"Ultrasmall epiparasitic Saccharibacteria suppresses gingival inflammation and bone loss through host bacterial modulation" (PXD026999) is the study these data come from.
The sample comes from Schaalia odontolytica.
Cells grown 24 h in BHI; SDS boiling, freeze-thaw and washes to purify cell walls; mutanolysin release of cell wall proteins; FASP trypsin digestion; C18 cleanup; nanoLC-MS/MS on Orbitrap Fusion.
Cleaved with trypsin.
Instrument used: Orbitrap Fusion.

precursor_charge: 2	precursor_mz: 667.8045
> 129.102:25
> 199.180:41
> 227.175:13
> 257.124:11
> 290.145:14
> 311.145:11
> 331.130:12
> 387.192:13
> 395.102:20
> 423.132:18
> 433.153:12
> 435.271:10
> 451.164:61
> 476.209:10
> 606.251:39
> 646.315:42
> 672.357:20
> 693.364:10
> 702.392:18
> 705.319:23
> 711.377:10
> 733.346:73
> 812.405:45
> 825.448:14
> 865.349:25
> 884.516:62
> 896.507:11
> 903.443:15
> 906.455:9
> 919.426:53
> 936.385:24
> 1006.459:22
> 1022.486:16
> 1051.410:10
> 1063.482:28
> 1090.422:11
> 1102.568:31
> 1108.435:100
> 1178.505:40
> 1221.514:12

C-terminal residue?
Arginine [R].

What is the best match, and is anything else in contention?
#1 GVDGSWSGLADDR, probability 0.99

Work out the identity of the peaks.
- 129.10: a2
- 290.15: y2
- 476.21: y4
- 646.32: y6
- 733.35: y7
- 919.43: y8
- 1006.46: y9
- 1063.48: y10
- 1178.51: y11

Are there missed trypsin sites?
The peptide contains none.